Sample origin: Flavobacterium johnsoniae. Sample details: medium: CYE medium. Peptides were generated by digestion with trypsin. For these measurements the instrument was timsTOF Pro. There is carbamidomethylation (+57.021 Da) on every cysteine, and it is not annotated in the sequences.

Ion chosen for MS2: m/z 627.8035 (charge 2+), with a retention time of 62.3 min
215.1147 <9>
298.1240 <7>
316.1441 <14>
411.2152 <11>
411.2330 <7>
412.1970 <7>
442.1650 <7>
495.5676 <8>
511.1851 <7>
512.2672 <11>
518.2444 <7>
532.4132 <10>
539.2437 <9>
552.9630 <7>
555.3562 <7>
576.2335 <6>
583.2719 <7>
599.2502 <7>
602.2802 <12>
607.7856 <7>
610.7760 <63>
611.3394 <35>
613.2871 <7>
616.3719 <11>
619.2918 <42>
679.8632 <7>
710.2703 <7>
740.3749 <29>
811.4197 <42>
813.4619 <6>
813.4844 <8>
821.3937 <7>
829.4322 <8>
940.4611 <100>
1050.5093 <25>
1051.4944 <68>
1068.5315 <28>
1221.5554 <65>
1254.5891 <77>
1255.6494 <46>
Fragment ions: 512.27 -> y4, 611.34 -> y5 +V, 740.37 -> y6 +E, 811.42 -> y7 +A, 940.46 -> y8 +E, 1068.53 -> y9 +Q, 1050.51 -> y9-H2O, 1051.49 -> y9-NH3, 298.12 -> b2-NH3, 619.29 -> prec-NH3²⁺
Leading candidate: WQEAEVTTYK (0.99)
Modifications: none; Precursor error: -0.3 ppm; Share of listed intensity explained: 46%; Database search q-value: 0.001; Protein: Iron complex outermembrane recepter protein (SAMN05444388_10520, A0A1M5NI94); Protein's organism: Flavobacterium johnsoniae; Observed mass: 1253.592 Da; Cleavage: one end was not made by the enzyme; Residues whose order the peaks leave open: T7-K10